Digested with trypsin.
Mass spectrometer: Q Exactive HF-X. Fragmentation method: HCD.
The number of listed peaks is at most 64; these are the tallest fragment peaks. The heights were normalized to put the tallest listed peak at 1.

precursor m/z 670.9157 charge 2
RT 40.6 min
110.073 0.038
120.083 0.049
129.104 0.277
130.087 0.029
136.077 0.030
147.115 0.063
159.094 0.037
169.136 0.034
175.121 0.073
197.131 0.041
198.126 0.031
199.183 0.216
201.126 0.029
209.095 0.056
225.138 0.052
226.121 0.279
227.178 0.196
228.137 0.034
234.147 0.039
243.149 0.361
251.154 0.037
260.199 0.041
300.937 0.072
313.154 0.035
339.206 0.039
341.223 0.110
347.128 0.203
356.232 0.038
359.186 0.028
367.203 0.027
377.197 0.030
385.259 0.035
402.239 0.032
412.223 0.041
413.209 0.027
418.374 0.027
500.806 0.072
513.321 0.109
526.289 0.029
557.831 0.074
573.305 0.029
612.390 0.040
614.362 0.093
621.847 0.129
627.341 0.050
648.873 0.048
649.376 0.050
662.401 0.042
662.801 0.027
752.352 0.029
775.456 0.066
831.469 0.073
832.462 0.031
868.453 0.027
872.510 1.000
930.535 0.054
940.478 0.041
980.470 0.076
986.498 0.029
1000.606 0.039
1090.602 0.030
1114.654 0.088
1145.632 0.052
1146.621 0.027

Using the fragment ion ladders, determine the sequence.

Given a precursor m/z of 670.9157 and a charge of 2+, the neutral mass equals 1339.817 Da.

Start at 19.018 (water plus a proton) and follow the y series from the C-terminus:
y1 175.121: +156.103 = R
y3 385.259: +210.138 = a gap, perhaps L/I + P
y? 513.321: +128.062 = a gap, perhaps Q, or A + G
y? 612.390: +99.069 = V
y? 775.456: +163.066 = Y
y? 872.510: +97.054 = P
y? 1000.606: +128.096 = K
y? 1114.654: +114.048 = N
MH+ - last y ion: 226.17 = a mass that would fit L/I + L/I

The b series is read from the N-terminus and starts from a proton (1.007):
b2 227.178: +226.171 = a mass that would fit L/I + L/I
b3 341.223: +114.045 = N

Putting the steps together: [gap 226.171]NKPYV[gap 128.062][gap 210.138]R. This is not a full sequence.

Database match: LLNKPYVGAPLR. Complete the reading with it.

- LL: calculated 226.168, observed 226.171
- GA: calculated 128.059, observed 128.062
- PL: calculated 210.137, observed 210.138
Calculated mass 1339.798 Da; observed 1339.817 Da.

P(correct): 0.99
Fragment annotation: 136.077 imm(Y), 175.121 y1, 199.183 a2, 226.121 int. GAP, 227.178 b2, 228.137 int. LN, 243.149 int. NK, 339.206 int. GAPL, 341.223 b3, 356.232 int. LNK, 385.259 y3, 500.806 y9^2, 513.321 y5, 557.831 y10^2, 612.390 y6, 662.401 precursor-NH3^2, 775.456 y7, 872.510 y8, 1000.606 y9, 1114.654 y10
Probable second peptide in the scan: VPSQVADNVATLK, charge 2, m/z 671.38; its peaks: 147.115 y1, 197.131 b2, 260.199 y2, 412.223 b4, 831.469 y8, 930.535 y9, 1145.632 y11